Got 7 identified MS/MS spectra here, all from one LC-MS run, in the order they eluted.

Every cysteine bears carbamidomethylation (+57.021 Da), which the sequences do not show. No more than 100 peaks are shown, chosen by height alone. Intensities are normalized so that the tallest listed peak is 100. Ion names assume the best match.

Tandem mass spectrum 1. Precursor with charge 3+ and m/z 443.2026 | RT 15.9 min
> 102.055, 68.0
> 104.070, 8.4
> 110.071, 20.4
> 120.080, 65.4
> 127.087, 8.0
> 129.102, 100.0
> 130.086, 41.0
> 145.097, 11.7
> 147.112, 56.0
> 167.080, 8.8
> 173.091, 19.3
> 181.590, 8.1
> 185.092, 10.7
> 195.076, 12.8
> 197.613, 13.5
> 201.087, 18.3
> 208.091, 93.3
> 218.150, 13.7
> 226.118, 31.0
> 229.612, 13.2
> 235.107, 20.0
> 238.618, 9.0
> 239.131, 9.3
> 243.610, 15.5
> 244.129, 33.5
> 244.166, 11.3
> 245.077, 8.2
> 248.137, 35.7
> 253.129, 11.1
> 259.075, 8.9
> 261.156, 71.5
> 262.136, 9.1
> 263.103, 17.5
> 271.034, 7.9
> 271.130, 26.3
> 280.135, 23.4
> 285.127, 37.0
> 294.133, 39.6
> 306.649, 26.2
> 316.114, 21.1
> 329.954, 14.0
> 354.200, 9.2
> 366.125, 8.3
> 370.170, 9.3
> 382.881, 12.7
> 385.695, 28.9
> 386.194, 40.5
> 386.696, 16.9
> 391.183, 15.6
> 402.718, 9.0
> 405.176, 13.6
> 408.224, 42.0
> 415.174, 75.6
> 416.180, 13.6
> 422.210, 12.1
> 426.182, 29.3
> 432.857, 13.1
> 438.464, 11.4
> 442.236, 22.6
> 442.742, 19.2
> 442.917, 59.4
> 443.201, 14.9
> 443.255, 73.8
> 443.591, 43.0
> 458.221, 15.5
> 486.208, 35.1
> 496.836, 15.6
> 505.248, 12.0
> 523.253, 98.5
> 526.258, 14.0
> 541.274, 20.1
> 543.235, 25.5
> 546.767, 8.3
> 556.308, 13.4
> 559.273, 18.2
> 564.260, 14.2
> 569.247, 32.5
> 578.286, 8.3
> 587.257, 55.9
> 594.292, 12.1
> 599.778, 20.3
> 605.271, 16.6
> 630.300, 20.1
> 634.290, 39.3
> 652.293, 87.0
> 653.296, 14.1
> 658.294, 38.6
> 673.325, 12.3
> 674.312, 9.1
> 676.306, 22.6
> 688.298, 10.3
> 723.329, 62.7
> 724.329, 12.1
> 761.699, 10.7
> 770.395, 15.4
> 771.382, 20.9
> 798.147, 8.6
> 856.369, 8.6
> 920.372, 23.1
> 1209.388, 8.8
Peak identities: [(147.112, "y1"), (261.156, "y2"), (408.224, "y3"), (523.253, "y4"), (652.293, "y5"), (723.329, "y6"), (526.258, "y9++"), (599.778, "y10++"), (605.271, "b5"), (676.306, "b6"), (920.372, "b8"), (129.102, "y1-H2O"), (130.086, "y1-NH3"), (244.129, "y2-NH3"), (634.290, "y5-H2O"), (259.075, "b2-H2O"), (415.174, "b3-H2O"), (208.091, "b3-H2O++"), (486.208, "b4-H2O"), (243.610, "b4-H2O++"), (541.274, "b5-CH4SO"), (587.257, "b5-H2O"), (294.133, "b5-H2O++"), (658.294, "b6-H2O"), (102.055, "a1"), (443.201, "prec+++"), (145.097, "AT-CO internal"), (173.091, "AT internal"), (201.087, "AE internal"), (235.107, "DF-CO internal"), (245.077, "ED internal"), (263.103, "DF internal"), (316.114, "AED internal"), (120.080, "imm F"), (416.180, "b3-H2O iso1"), (653.296, "y5 iso1"), (724.329, "y6 iso1")]
Peptide call: EM[+15.9949]RATAEDFNK (confidence 99%)
PTMs: oxidation on M2 | Formula: C54H86N16O21S | Error: -1.1 ppm | Share of listed intensity explained: 56% | Backbone bonds with an ion: 8 of 10 | Observed mass: 1326.586 Da

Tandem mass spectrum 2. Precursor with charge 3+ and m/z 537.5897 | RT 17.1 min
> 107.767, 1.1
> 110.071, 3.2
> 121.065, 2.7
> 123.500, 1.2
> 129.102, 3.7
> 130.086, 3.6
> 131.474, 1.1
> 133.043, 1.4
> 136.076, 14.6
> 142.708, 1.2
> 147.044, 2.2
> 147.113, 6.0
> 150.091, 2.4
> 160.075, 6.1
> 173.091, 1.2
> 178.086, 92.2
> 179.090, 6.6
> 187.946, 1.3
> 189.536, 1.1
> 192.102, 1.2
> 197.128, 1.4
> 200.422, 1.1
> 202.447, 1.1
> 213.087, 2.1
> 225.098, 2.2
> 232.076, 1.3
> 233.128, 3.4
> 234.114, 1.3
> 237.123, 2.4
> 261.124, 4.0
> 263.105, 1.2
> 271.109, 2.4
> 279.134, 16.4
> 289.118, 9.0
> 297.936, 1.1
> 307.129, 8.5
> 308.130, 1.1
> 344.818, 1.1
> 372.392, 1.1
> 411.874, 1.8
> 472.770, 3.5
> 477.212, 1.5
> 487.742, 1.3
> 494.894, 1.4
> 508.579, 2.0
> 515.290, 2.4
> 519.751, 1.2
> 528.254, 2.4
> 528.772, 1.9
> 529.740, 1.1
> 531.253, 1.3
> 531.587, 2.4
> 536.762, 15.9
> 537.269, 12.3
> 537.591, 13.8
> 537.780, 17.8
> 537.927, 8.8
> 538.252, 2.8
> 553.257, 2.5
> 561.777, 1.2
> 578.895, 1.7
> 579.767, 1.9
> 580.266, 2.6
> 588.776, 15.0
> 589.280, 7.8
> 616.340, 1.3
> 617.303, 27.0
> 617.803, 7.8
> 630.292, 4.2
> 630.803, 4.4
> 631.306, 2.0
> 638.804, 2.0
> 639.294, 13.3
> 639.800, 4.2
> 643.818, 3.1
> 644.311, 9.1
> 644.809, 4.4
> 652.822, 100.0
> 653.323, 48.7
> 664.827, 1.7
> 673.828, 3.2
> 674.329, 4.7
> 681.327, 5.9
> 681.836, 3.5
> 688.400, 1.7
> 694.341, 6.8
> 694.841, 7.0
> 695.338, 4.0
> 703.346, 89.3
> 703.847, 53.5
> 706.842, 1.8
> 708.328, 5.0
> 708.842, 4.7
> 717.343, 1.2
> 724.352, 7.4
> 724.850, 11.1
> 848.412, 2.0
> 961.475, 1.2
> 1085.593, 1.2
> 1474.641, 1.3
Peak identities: [(147.113, "y1"), (515.290, "y4"), (616.340, "y5"), (472.770, "y8++"), (617.303, "y10++"), (411.874, "y10+++"), (652.822, "y11++"), (703.346, "y12++"), (307.129, "b2"), (129.102, "y1-H2O"), (130.086, "y1-NH3"), (528.772, "y9-NH3++"), (643.818, "y11-H2O++"), (644.311, "y11-NH3++"), (694.341, "y12-H2O++"), (289.118, "b2-H2O"), (178.086, "a1"), (279.134, "a2"), (531.587, "prec-H2O+++"), (537.591, "prec+++"), (173.091, "TA internal"), (232.076, "AC internal"), (133.043, "imm C(cam)"), (136.076, "imm Y"), (179.090, "a1 iso1"), (308.130, "b2 iso1"), (537.927, "prec+++ iso1"), (617.803, "y10++ iso1"), (644.809, "y11-NH3++ iso1"), (653.323, "y11++ iso1"), (694.841, "y12-H2O++ iso1"), (695.338, "y12-H2O++ iso2"), (703.847, "y12++ iso1")]
Peptide call: [+42.0106]-YTACETARTPRDK (confidence 99%)
PTMs: acetylation on the N-terminus | Formula: C66H107N21O24S | Error: -2.8 ppm | Share of listed intensity explained: 71% | Backbone bonds with an ion: 7 of 12 | Observed mass: 1609.747 Da

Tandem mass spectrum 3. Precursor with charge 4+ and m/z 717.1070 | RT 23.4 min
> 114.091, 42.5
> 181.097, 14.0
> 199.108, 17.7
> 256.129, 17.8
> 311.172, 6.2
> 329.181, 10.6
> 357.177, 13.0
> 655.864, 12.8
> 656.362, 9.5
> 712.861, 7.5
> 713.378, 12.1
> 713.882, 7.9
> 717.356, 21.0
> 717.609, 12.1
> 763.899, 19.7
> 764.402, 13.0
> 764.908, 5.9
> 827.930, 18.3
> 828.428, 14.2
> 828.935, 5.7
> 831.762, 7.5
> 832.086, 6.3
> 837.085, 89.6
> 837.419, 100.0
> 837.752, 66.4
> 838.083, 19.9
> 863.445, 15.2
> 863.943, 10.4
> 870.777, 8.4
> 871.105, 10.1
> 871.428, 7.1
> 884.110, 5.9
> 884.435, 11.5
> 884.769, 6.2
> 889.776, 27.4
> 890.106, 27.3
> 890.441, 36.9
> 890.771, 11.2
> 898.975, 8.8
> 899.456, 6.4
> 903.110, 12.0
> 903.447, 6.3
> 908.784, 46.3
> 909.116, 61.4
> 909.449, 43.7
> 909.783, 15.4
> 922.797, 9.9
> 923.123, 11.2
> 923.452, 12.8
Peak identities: [(655.864, "y11++"), (713.378, "y12++"), (763.899, "y13++"), (827.930, "y14++"), (863.445, "y15++"), (898.975, "y16++"), (837.085, "y22+++"), (870.777, "y23+++"), (889.776, "y24+++"), (908.784, "y25+++"), (199.108, "b2"), (256.129, "b3"), (357.177, "b4"), (181.097, "b2-H2O"), (114.091, "a1"), (329.181, "a4"), (656.362, "y11++ iso1"), (713.882, "y12++ iso1"), (764.402, "y13++ iso1"), (764.908, "y13++ iso2"), (828.428, "y14++ iso1"), (828.935, "y14++ iso2"), (837.419, "y22+++ iso1"), (837.752, "y22+++ iso2"), (838.083, "y22+++ iso3"), (863.943, "y15++ iso1"), (871.105, "y23+++ iso1"), (890.106, "y24+++ iso1"), (890.441, "y24+++ iso2"), (890.771, "y24+++ iso3"), (909.116, "y25+++ iso1"), (909.449, "y25+++ iso2"), (909.783, "y25+++ iso3")]
Peptide call: [+42.0106]-VGGTPSREQDAAQTDGLRTTTSYQRK (confidence 90%)
PTMs: acetylation on the N-terminus | Formula: C117H193N39O45 | Error: -0.8 ppm | Share of listed intensity explained: 85% | Backbone bonds with an ion: 10 of 25 | Observed mass: 2864.399 Da

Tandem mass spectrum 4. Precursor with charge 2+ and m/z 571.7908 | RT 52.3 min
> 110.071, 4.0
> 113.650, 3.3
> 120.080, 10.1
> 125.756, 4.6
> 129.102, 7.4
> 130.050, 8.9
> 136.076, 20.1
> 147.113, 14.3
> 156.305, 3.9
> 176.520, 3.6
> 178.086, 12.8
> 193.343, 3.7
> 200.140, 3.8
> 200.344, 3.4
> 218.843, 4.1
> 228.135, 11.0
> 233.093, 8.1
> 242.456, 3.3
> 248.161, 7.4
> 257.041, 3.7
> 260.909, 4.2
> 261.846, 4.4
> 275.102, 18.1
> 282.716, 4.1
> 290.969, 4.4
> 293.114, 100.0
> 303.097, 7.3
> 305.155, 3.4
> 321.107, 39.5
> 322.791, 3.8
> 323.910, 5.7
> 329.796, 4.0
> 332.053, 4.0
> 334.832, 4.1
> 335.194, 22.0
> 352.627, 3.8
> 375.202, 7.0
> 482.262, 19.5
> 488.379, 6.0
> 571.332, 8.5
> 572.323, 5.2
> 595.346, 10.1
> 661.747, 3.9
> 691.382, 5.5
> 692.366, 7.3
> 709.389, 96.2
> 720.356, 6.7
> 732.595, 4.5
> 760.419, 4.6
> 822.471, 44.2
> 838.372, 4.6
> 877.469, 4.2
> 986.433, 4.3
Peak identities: [(147.113, "y1"), (248.161, "y2"), (335.194, "y3"), (482.262, "y4"), (595.346, "y5"), (709.389, "y6"), (822.471, "y7"), (321.107, "b2"), (129.102, "y1-H2O"), (691.382, "y6-H2O"), (692.366, "y6-NH3"), (303.097, "b2-H2O"), (130.050, "a1"), (293.114, "a2"), (200.140, "IN-CO internal"), (228.135, "IN internal"), (375.202, "NLF internal"), (120.080, "imm F"), (136.076, "imm Y")]
Peptide call: [+42.0106]-DYINLFSTK (confidence 99%)
PTMs: acetylation on the N-terminus | Formula: C53H79N11O17 | Error: +1.3 ppm | Share of listed intensity explained: 72% | Backbone bonds with an ion: 7 of 8 | Observed mass: 1141.567 Da

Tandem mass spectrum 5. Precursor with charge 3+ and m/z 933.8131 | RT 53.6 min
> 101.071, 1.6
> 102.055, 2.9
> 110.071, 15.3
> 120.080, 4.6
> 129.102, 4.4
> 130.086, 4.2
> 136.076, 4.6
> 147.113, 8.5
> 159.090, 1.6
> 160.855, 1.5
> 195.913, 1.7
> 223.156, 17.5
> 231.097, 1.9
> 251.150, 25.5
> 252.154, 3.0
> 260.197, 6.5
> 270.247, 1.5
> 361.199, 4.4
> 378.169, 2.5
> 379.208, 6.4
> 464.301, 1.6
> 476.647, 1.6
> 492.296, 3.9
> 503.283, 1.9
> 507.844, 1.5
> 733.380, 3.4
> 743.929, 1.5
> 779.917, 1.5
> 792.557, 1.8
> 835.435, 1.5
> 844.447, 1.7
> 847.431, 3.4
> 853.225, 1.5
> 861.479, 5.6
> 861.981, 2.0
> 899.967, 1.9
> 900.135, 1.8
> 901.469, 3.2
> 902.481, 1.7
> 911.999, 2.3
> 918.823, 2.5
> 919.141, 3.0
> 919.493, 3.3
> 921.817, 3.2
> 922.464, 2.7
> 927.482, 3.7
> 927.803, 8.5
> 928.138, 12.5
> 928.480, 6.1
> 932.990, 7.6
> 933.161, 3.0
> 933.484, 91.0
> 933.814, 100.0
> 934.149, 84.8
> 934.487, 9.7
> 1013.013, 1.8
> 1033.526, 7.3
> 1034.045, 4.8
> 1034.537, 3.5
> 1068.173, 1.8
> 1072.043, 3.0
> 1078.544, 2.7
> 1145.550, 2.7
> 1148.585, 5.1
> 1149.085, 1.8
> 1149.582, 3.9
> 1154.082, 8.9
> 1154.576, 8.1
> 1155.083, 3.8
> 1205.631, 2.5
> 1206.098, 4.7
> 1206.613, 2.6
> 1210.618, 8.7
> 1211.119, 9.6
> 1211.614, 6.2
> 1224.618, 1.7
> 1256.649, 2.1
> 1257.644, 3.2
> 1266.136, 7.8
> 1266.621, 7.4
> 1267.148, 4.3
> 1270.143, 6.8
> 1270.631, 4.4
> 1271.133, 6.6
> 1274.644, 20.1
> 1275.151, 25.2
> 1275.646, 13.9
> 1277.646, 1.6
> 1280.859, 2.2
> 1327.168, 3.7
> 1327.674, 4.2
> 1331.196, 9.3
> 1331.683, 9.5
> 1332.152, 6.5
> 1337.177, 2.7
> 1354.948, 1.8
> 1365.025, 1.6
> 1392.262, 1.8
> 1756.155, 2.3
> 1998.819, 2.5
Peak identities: [(147.113, "y1"), (260.197, "y2"), (503.283, "y4"), (733.380, "y6"), (779.917, "y13++"), (844.447, "y14++"), (1154.082, "y19++"), (1210.618, "y20++"), (1274.644, "y21++"), (1331.196, "y22++"), (251.150, "b2"), (379.208, "b3"), (492.296, "b4"), (835.435, "b7"), (861.479, "b14++"), (911.999, "b15++"), (1033.526, "b17++"), (1148.585, "b19++"), (1270.143, "b21++"), (129.102, "y1-H2O"), (130.086, "y1-NH3"), (899.967, "y15-H2O++"), (1145.550, "y19-NH3++"), (1266.136, "y21-NH3++"), (361.199, "b3-H2O"), (223.156, "a2"), (464.301, "a4"), (927.482, "prec-H2O+++"), (927.803, "prec-NH3+++"), (933.484, "prec+++"), (231.097, "TE internal"), (378.169, "TFE internal"), (101.071, "imm Q"), (102.055, "imm E"), (110.071, "imm H"), (120.080, "imm F"), (252.154, "b2 iso1"), (861.981, "b14++ iso1"), (928.138, "prec-NH3+++ iso1"), (928.480, "prec-NH3+++ iso2"), (933.814, "prec+++ iso1"), (934.149, "prec+++ iso2"), (934.487, "prec+++ iso3"), (1149.085, "b19++ iso1"), (1149.582, "b19++ iso2"), (1154.576, "y19++ iso1"), (1155.083, "y19++ iso2"), (1211.119, "y20++ iso1"), (1211.614, "y20++ iso2"), (1275.151, "y21++ iso1"), (1275.646, "y21++ iso2")]
Peptide call: HLQINQTFEELRLVTQDTENELK via the M+1 peak (confidence 90%)
PTMs: none | Formula: C121H196N34O42 | Share of listed intensity explained: 80% | Backbone bonds with an ion: 13 of 22 | Observed mass: 2798.417 Da (M+1 peak)

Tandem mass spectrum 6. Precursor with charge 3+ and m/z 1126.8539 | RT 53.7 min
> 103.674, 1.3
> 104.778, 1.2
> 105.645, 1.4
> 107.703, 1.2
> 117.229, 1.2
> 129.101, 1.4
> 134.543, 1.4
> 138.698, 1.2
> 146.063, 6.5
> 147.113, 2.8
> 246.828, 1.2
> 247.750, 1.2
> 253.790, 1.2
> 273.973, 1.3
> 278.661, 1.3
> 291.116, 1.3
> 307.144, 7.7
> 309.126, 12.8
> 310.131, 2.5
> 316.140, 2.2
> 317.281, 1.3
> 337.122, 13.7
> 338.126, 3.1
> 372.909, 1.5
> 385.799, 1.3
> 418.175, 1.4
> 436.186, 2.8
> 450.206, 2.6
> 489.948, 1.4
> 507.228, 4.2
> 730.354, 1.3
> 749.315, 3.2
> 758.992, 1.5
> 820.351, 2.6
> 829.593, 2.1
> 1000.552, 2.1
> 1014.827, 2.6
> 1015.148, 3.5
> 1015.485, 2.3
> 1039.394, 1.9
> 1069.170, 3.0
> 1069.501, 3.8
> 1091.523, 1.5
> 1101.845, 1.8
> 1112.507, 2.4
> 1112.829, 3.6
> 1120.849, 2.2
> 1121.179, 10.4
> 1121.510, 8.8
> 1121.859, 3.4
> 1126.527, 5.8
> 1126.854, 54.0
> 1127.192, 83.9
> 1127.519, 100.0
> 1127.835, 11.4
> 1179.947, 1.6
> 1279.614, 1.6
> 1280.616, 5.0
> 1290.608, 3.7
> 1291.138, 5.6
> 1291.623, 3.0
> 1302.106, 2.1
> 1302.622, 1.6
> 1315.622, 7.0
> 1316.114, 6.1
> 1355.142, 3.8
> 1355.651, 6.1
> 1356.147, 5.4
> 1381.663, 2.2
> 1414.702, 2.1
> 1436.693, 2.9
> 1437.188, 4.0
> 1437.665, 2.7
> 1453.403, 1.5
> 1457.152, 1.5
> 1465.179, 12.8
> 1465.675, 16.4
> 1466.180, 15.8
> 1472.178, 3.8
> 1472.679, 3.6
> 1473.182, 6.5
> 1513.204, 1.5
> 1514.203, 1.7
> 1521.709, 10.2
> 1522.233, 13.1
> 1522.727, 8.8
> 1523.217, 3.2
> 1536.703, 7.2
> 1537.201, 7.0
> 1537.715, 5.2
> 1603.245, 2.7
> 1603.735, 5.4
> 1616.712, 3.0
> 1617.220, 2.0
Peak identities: [(147.113, "y1"), (307.144, "y2"), (436.186, "y3"), (749.315, "y6"), (820.351, "y7"), (1290.608, "y22++"), (1355.142, "y23++"), (1465.179, "y25++"), (1521.709, "y26++"), (1603.245, "y27++"), (1069.170, "y27+++"), (337.122, "b2"), (450.206, "b3"), (507.228, "b4"), (1315.622, "b22++"), (1472.178, "b25++"), (1536.703, "b26++"), (1616.712, "b27++"), (129.101, "y1-H2O"), (418.175, "y3-H2O"), (1513.204, "y26-NH3++"), (146.063, "a1"), (309.126, "a2"), (1120.849, "prec-H2O+++"), (1121.179, "prec-NH3+++"), (1126.854, "prec+++"), (310.131, "a2 iso1"), (338.126, "b2 iso1"), (1069.501, "y27+++ iso1"), (1121.510, "prec-NH3+++ iso1"), (1127.192, "prec+++ iso1"), (1127.519, "prec+++ iso2"), (1316.114, "b22++ iso1"), (1355.651, "y23++ iso1"), (1356.147, "y23++ iso2"), (1465.675, "y25++ iso1"), (1466.180, "y25++ iso2"), (1472.679, "b25++ iso1"), (1473.182, "b25++ iso2"), (1537.201, "b26++ iso1"), (1537.715, "b26++ iso2"), (1603.735, "y27++ iso1"), (1617.220, "b27++ iso1")]
Peptide call: [+42.0106]-MYLGYEYVTAIRNLREGTCPEAPTDECK (confidence 90%)
PTMs: acetylation on the N-terminus | Formula: C145H224N38O49S3 | Error: +1.0 ppm | Share of listed intensity explained: 78% | Backbone bonds with an ion: 11 of 27 | Observed mass: 3377.540 Da

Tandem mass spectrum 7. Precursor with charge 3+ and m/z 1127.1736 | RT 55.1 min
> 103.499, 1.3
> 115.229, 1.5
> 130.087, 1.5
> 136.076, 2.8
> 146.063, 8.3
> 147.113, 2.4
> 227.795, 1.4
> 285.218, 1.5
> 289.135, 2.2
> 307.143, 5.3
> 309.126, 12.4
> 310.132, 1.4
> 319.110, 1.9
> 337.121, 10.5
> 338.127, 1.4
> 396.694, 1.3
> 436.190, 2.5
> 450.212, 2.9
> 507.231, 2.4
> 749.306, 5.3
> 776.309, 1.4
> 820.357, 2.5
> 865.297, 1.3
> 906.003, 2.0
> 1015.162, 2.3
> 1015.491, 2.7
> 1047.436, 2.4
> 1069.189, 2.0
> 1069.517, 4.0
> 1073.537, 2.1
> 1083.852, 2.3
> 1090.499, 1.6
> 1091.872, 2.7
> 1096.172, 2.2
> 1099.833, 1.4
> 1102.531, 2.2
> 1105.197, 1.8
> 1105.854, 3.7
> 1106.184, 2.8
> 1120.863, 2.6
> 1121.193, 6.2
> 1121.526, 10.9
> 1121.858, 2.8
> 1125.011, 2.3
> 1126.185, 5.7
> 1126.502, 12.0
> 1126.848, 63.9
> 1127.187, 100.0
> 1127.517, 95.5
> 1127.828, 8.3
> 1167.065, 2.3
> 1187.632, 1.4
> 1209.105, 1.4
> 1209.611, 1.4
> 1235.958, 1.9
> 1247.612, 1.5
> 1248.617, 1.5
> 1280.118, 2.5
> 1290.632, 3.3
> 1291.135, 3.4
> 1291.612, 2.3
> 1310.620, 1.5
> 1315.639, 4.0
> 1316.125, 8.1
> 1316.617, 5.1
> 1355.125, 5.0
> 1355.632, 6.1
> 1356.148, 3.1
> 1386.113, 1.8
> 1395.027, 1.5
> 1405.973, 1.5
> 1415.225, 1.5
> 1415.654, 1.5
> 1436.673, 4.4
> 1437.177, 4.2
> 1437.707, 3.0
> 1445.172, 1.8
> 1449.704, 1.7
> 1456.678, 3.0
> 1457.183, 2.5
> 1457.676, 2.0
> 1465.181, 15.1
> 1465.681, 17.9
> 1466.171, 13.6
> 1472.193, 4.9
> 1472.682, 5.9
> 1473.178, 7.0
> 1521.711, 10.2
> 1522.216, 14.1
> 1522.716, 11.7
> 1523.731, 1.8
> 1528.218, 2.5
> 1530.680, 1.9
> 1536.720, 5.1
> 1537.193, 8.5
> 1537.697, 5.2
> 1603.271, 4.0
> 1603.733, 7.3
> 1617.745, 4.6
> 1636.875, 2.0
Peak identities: [(147.113, "y1"), (307.143, "y2"), (436.190, "y3"), (749.306, "y6"), (820.357, "y7"), (1209.105, "y21++"), (1290.632, "y22++"), (1355.125, "y23++"), (1436.673, "y24++"), (1465.181, "y25++"), (1521.711, "y26++"), (1603.271, "y27++"), (1617.745, "b13"), (1316.125, "b22++"), (1537.193, "b26++"), (130.087, "y1-NH3"), (289.135, "y2-H2O"), (1456.678, "y25-NH3++"), (1528.218, "b26-H2O++"), (1121.193, "prec-H2O+++"), (1127.187, "prec+++"), (319.110, "GTC internal"), (136.076, "imm Y"), (1121.526, "prec-H2O+++ iso1"), (1121.858, "prec-H2O+++ iso2"), (1127.517, "prec+++ iso1"), (1209.611, "y21++ iso1"), (1291.135, "y22++ iso1"), (1316.617, "b22++ iso1"), (1355.632, "y23++ iso1"), (1437.177, "y24++ iso1"), (1457.183, "y25-NH3++ iso1"), (1457.676, "y25-NH3++ iso2"), (1465.681, "y25++ iso1"), (1466.171, "y25++ iso2"), (1522.216, "y26++ iso1"), (1522.716, "y26++ iso2"), (1537.697, "b26++ iso1")]
Peptide call: [+43.0058]-MYLGYEYVTAIRNLREGTCPEAPTDECK (confidence 90%)
PTMs: carbamylation on the N-terminus | Formula: C144H223N39O49S3 | Error: -9.7 ppm | Share of listed intensity explained: 61% | Backbone bonds with an ion: 13 of 27 | Observed mass: 3378.499 Da

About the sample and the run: The sample analysed here came from Homo sapiens. Proteins were proteolysed with trypsin. Fragmentation technique: HCD.